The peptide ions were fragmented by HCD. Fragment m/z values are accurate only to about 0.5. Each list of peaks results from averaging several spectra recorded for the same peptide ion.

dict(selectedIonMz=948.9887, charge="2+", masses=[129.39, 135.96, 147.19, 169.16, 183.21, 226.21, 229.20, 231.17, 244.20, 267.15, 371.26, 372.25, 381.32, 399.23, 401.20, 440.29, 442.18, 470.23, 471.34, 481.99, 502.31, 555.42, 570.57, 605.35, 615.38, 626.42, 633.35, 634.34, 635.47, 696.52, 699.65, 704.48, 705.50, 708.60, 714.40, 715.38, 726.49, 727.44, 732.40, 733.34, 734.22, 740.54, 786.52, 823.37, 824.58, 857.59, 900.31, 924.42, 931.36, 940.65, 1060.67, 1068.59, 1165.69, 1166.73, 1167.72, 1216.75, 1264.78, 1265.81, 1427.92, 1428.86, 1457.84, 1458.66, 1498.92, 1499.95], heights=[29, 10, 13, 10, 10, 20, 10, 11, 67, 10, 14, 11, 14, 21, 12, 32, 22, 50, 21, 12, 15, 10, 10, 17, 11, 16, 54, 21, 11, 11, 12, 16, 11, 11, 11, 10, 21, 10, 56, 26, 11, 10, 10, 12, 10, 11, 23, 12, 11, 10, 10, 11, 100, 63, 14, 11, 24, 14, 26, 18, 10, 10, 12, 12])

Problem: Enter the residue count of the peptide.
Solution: Peptide length = 18 residues.

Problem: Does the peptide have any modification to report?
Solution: None to report.

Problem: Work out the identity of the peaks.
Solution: 147.19 -> y_1 +K, 244.20 -> y_2 +P, 440.29 -> y_4 +PV, 626.42 -> y_6 +GE, 1068.59 -> y_10, 1165.69 -> y_11 +P, 1264.78 -> y_12 +V, 1427.92 -> y_13 +Y, 1498.92 -> y_14 +A, 399.23 -> b_4, 470.23 -> b_5 +A, 633.35 -> b_6 +Y, 732.40 -> b_7 +V, 1457.84 -> b_14, 226.21 -> y_2-H2O, 615.38 -> b_6-H2O, 714.40 -> b_7-H2O, 924.42 -> b_9-H2O, 371.26 -> a_4, 442.18 -> a_5, 605.35 -> a_6, 704.48 -> a_7, 471.34 -> b_5 isotope, 634.34 -> b_6 isotope, 733.34 -> b_7 isotope, 1166.73 -> y_11 isotope, 1265.81 -> y_12 isotope, 1428.86 -> y_13 isotope, 1458.66 -> b_14 isotope, 1499.95 -> y_14 isotope

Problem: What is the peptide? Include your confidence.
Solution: SSSHAYVPLSELGEPVPK, probability 99%

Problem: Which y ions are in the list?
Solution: y1, y2, y4, y6, y10, y11, y12, y13 and y14.